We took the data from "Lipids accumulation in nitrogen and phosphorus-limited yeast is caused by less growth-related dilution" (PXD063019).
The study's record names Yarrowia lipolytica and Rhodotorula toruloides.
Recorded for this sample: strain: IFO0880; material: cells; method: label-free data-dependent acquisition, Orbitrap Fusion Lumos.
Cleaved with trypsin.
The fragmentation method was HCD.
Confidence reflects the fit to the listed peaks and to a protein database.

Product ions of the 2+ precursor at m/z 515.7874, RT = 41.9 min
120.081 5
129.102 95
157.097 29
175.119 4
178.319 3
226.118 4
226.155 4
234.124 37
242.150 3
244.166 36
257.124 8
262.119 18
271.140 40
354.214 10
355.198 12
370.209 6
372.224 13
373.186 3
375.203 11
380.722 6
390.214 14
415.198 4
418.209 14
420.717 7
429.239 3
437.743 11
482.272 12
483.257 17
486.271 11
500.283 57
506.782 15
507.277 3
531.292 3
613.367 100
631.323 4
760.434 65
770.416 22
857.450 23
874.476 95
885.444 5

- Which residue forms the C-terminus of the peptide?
  Lysine, K.

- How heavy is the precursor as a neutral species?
  First m/z − 1.00728, then × 2: 1029.560 Da.

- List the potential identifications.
  GVNFIQQPK
Estimated probability: 0.99

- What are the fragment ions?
  - y5+, 613.367
- y7+, 874.476
- a2+, 129.102
- y6+, 760.434
- y4+, 500.283
- b3+, 271.140
- internal NF-CO, 234.124
- y2+, 244.166
- b2+, 157.097
- y7-NH3+, 857.450
- internal NF, 262.119
- y4-NH3+, 483.257
- p-H2O++, 506.782
- a4+, 390.214
- b4+, 418.209
- y3+, 372.224
- y3-NH3+, 355.198
- y4-H2O+, 482.272
- y7++, 437.743
- internal NFI, 375.203
- y3-H2O+, 354.214
- internal QQ, 257.124
- y6++, 380.722
- internal IQQ, 370.209
- imm. F, 120.081
- y2-H2O+, 226.155
- internal QP, 226.118
- p-NH3++, 507.277
- internal IQ, 242.150
- b5+, 531.292